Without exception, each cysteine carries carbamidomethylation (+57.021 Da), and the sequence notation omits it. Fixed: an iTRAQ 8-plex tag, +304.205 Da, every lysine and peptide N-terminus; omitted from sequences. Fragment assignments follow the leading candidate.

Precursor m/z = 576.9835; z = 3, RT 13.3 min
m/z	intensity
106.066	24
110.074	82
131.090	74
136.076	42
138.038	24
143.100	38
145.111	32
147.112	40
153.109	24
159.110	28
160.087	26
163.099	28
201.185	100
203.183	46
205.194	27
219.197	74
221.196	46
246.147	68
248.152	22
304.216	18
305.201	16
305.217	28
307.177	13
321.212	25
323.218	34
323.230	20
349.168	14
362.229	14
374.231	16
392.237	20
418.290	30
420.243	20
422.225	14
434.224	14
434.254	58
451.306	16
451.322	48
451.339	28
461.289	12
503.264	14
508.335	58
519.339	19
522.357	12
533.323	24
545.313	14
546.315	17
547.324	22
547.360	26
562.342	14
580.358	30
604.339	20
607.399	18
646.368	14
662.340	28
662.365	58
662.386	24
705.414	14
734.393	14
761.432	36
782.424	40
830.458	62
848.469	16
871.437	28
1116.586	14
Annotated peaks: 451.322 y1 | 580.358 y2 | 782.424 y4 | 434.254 b1 | 662.365 b3 | 761.432 b4 | 848.469 b5 | 562.342 y2-H2O | 830.458 b5-H2O | 519.339 a2
Shortlist:
* EIDVSVSDEK | 99%
Mods: only the fixed ones | Calculated mass: 1727.9403 Da | Error: -6.7 ppm | Cleavages seen: 7 of 9 | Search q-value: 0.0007 | Protein match: AIG1-type G domain-containing protein (Ahy_B03g063372, A0A444ZX02) | Position in protein: 352-361

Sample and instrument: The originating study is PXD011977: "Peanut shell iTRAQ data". Sample species: Arachis hypogaea. Enzyme used for proteolysis: trypsin. Run on TripleTOF 5600.